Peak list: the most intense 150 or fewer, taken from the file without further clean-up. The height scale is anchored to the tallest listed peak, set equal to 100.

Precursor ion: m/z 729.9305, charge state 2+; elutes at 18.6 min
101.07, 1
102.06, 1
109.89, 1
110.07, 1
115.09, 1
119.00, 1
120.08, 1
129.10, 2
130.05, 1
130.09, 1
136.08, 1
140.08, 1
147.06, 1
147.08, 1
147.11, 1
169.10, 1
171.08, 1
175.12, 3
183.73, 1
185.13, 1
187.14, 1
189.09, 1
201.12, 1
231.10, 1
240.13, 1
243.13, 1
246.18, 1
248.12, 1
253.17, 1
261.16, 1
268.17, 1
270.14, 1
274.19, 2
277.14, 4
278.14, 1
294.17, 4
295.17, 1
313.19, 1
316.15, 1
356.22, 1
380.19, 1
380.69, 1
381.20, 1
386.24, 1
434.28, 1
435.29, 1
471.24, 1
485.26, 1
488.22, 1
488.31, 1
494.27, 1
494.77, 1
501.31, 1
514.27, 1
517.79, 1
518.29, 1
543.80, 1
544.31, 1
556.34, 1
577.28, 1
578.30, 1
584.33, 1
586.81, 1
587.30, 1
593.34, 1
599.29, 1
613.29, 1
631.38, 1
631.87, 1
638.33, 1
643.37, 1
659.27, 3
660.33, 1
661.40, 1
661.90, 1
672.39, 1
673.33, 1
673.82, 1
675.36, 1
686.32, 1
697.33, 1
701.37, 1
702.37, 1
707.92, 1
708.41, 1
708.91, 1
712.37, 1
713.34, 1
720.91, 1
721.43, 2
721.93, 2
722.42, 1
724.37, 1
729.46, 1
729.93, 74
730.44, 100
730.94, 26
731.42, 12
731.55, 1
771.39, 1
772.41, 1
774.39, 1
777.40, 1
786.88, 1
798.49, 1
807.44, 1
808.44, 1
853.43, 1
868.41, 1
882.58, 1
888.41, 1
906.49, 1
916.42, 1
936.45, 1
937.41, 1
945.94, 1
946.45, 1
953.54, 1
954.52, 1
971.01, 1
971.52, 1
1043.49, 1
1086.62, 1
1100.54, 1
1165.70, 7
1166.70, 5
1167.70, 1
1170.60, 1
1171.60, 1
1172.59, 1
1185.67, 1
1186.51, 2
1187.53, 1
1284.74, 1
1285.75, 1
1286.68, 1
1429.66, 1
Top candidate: HRPGETVPLVVVR (confident)
Mods: none; Elemental formula: C65H111N21O17; Precursor error: -0.2 ppm; Explained intensity: 37%; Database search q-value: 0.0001; Taxon: Akkermansia muciniphila; Neutral mass: 1457.846 Da; Order not shown by the fragments: P3-E5, T6-V7, P8-L9
Peak assignments:
729.93 prec²⁺
1165.70 y11
1166.70 y11 13C
294.17 b2
277.14 b2-NH3
175.12 y1
274.19 y2
1167.70 y11 13C2
110.07 H immonium
380.69 b7-NH3²⁺
485.26 b9-H2O²⁺
543.80 b10²⁺
1284.74 b12
380.19 b7-H2O²⁺
494.27 b9²⁺
593.34 b11²⁺
544.31 b10²⁺ 13C
777.40 b7
882.58 y8
1285.75 b12 13C
278.14 b2-NH3 13C
577.28 b5
661.40 y12²⁺
1185.67 b11
584.33 b11-H2O²⁺
1086.62 b10
660.33 b6-H2O
381.20 b7-NH3²⁺ 13C
661.90 y12²⁺ 13C
295.17 b2 13C
102.06 E immonium

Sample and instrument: The sample material stems from Akkermansia muciniphila ATCC BAA-835. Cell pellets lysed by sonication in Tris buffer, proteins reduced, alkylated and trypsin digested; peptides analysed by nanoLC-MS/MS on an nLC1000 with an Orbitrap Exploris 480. The sample: strain: MucT (ATCC BAA-835); material: cells; medium: basal medium; treatment: vehicle control; time: 12 h. Proteolysis: trypsin. For these measurements the instrument was Orbitrap Exploris 480 and fragmentation was done by HCD.